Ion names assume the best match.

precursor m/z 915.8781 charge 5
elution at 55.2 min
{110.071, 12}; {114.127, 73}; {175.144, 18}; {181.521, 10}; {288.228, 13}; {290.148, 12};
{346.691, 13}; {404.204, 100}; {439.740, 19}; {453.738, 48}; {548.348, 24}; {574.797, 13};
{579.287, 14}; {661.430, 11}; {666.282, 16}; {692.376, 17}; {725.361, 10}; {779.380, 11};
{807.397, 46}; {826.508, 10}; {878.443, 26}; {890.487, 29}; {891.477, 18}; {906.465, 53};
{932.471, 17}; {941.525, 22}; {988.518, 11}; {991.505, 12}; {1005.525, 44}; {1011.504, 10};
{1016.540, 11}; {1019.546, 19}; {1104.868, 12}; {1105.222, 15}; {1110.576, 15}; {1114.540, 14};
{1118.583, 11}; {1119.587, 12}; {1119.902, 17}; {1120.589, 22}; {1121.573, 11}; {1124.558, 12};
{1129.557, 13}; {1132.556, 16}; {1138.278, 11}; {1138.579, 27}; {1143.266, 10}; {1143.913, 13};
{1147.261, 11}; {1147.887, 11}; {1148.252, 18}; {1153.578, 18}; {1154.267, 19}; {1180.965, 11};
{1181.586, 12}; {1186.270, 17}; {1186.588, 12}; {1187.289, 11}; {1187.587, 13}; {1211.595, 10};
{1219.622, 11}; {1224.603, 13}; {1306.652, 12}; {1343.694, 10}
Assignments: 175.144 -> y1 +K(me2), 288.228 -> y2 +I, 548.348 -> y4 +M(ox)L, 661.430 -> y5 +I, 890.487 -> y7 +ND, 1005.525 -> y8 +D, 1143.266 -> y30³⁺, 1186.270 -> y31³⁺ +E, 579.287 -> b5, 290.148 -> b5²⁺, 692.376 -> b6 +I, 346.691 -> b6²⁺, 807.397 -> b7 +D, 404.204 -> b7²⁺, 906.465 -> b8 +V, 453.738 -> b8²⁺, 1019.546 -> b9 +L, 574.797 -> b10²⁺ +E, 1011.504 -> b18²⁺, 1119.587 -> b30³⁺, 941.525 -> y8-CH4SO, 988.518 -> y8-NH3, 991.505 -> y17-H2O²⁺, 1187.587 -> b11-H2O, 114.127 -> a1, 110.071 -> immonium H
Ranking:
1) (me2)-LGEHNIDVLEGNEQFINAAK(me2)IITHPNFNGNTLDNDIM(ox)LIK(me2) (low, 40%)
2) something else (low, 60%)
Observed mass: 4574.354 Da

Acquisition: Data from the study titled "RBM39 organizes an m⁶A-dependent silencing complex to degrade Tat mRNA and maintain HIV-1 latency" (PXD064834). Sample source (organism): Homo sapiens. Experimental condition: strain: J-Lat 10.6 (latently HIV-1-infected Jurkat); material: cell lysate; extract: RNA pull-down eluate. The digesting enzyme was trypsin. Data were collected with HCD fragmentation on Orbitrap Fusion Lumos.